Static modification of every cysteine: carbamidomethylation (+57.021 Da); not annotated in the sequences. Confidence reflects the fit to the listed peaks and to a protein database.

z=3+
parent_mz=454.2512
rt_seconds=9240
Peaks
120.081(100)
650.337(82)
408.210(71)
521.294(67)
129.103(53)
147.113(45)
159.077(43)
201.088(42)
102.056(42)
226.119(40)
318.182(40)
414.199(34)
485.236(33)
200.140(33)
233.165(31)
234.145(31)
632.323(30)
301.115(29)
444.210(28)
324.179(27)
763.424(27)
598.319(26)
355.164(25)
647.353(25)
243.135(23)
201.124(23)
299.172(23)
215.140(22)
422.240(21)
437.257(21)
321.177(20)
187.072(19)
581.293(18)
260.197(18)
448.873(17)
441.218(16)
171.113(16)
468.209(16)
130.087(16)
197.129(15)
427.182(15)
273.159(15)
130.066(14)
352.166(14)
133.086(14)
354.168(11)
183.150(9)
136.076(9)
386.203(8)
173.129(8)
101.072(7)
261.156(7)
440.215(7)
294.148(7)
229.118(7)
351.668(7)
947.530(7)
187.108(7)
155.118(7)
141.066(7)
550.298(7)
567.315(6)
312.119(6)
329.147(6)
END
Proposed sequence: DANIALLELSSSK 0.99
PTMs: none | Elemental formula: C58H101N15O22 | Mass error: +5.3 ppm | Explained intensity: 53% | Bond coverage: 11 of 12 | Protein's organism: Homo sapiens | Order not shown by the fragments: D1-A2
Peak assignments: 650.337: y6+, 408.210: y4+, 521.294: y5+, 129.103: y1-H2O+, 147.113: y1+, 159.077: a2+, 102.056: immonium E, 414.199: b4+, 485.236: b5+, 234.145: y2+, 632.323: y6-H2O+, 301.115: b3+, 763.424: y7+, 598.319: b6+, 243.135: internal LE, 201.124: internal LS, 299.172: internal ANI, 215.140: internal LE-CO, 321.177: y3+, 187.072: b2+, 581.293: b6-NH3+, 468.209: b5-NH3+, 130.087: y1-NH3+, 386.203: a4+, 173.129: internal LS-CO

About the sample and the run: The sample under study is from Homo sapiens. Sample details: material: colorectal tissue, microdissected cells (FFPE); clinical group: adenoma. Peptides were generated by digestion with trypsin. The data were collected using HCD fragmentation.